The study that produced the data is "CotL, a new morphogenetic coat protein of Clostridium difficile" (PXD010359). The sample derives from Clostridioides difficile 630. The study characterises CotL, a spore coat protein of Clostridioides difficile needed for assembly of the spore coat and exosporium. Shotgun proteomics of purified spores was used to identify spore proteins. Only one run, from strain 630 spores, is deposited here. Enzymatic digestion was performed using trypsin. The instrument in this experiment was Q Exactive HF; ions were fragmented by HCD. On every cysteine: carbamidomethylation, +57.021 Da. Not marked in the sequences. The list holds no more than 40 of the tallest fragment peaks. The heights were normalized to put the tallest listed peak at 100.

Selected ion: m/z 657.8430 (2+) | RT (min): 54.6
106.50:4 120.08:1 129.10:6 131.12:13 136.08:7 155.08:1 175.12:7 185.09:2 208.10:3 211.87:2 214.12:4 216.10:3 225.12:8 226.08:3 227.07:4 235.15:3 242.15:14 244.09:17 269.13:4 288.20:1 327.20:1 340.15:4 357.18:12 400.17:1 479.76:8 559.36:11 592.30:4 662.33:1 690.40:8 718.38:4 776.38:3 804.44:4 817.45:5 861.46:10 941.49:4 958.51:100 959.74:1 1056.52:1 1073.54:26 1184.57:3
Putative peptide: IQDPGNMGTIIR
Estimated confidence: 0.99
Formula: C55H95N17O18S
Bond coverage: 8 of 11
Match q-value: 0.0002
From protein: tRNA/rRNA methyltransferase, SpoU (CD630_06980, Q189P1)
Residues: 87-98
Organism: Clostridioides difficile
Neutral mass: 1313.671 Da
Order not shown by the fragments: I1-Q2, G8-I10
Peak assignments: {"y9": 958.51, "y10": 1073.54, "internal QD": 244.09, "b2": 242.15, "b3": 357.18, "y5": 559.36, "y8": 861.46, "y9(2+)": 479.76, "b2-NH3": 225.12, "y6": 690.40, "y1": 175.12, "y9-NH3": 941.49, "internal PGN": 269.13, "y11-H2O(2+)": 592.30, "y7": 804.44, "b3-NH3": 340.15, "y11-NH3": 1184.57, "internal QD-CO": 216.10, "y2": 288.20, "y10-NH3": 1056.52, "internal PGNM": 400.17, "internal PG": 155.08}